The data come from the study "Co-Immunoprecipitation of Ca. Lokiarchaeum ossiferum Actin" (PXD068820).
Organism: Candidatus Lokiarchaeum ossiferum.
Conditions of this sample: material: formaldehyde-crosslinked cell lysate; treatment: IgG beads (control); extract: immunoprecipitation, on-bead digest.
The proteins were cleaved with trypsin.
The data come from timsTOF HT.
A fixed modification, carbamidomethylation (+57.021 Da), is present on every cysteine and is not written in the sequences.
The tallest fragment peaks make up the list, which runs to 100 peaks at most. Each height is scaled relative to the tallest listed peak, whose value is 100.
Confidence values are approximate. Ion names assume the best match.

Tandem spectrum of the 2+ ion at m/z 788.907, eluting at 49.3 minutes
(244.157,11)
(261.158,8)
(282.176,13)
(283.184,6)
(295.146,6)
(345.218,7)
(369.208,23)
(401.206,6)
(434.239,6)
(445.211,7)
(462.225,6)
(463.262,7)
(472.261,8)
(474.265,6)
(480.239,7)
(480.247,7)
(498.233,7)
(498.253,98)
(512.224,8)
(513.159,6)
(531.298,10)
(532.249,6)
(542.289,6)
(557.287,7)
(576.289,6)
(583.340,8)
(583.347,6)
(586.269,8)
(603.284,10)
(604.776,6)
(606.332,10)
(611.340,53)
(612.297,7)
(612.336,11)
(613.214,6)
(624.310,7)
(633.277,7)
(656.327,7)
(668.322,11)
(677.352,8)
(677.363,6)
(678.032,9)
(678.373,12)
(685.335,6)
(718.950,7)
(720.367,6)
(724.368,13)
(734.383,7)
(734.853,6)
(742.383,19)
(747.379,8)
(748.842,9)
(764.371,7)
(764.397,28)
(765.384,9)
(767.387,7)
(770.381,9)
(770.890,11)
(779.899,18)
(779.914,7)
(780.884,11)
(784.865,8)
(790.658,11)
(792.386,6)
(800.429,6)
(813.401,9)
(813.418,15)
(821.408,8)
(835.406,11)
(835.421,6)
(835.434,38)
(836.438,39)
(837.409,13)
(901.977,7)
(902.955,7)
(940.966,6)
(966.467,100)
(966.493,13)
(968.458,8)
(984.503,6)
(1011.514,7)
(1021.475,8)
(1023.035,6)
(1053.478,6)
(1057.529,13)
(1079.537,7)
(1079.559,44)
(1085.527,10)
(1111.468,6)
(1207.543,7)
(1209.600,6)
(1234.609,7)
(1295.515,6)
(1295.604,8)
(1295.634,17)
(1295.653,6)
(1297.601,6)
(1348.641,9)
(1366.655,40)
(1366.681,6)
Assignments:
y(3) +TPK	345.218
y(5) +NF	606.332
y(6) +A	677.363
y(7) +S	764.397
y(8) +A	835.434
y(9) +M	966.467
y(10) +I	1079.559
y(12) +SE	1295.634
y(13) +A	1366.655
b(3) +PLA	282.176
b(4) +S	369.208
b(5) +E	498.253
b(6) +I	611.340
b(7) +M	742.383
b(8) +A	813.418
b(11) +SAN	1085.527
y(4)-H2O	474.265
y(7)-NH3	747.379
y(13)-H2O	1348.641
b(5)-H2O	480.247
b(7)-H2O	724.368
a(6)	583.347
a(11)	1057.529
parent-H2O++	779.899
int LASE	401.206
int EIMA	445.211
y(8) isotope	836.438
Best hit: PLASEIMASANFTPK (0.99)
Calculated mass: 1575.7967 Da | Intensity explained: 54% | Backbone bonds with an ion: 11 of 14 | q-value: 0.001 | From protein: pyruvate, phosphate dikinase (NEF87_001511, A0ABY6HRP1) | Species: Candidatus Lokiarchaeum | Precursor neutral mass: 1575.799 Da | Order not shown by the fragments: P1-L2, T13-K15